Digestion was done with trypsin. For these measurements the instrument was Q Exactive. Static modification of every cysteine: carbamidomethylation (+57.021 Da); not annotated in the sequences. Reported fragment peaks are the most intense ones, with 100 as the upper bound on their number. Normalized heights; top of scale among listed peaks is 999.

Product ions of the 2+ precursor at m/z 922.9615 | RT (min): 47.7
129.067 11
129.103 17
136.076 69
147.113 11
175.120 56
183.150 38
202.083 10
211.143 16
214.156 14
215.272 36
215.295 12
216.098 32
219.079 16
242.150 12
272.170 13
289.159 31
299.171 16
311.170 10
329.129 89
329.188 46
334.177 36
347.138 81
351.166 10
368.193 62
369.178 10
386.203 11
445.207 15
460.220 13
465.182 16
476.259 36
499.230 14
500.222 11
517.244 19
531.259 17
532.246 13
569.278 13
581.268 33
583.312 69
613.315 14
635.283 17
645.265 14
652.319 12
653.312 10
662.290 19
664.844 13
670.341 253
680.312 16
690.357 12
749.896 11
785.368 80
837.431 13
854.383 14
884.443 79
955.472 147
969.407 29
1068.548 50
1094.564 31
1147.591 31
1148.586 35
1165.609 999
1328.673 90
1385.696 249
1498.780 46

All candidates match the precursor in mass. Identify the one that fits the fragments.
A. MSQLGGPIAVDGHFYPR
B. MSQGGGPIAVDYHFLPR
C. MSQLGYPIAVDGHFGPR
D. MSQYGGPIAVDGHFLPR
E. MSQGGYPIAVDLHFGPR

It's C: MSQLGYPIAVDGHFGPR. b and y ions matched in the spectrum: 12 for A, 6 for B, 22 for C, 6 for D and 9 for E.

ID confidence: 99%
Labelled peaks:
136.076: Y immonium
175.120: y1
183.150: int PI-CO
211.143: int PI
214.156: int QL-CO
216.098: int SQ
219.079: b2
242.150: int QL
272.170: y2
299.171: int QLG
329.129: b3-H2O
329.188: y3
334.177: int LGY
347.138: b3
386.203: int SQLG
460.220: b4
476.259: y4
499.230: b5-H2O
500.222: b5-NH3
517.244: b5
583.312: y11++
613.315: y5
653.312: y6-NH3
662.290: b6-H2O
664.844: y12++
670.341: y6
680.312: b6
749.896: y14++
785.368: y7
884.443: y8
955.472: y9
1068.548: y10
1147.591: y11-H2O
1148.586: y11-NH3
1165.609: y11
1328.673: y12
1385.696: y13
1498.780: y14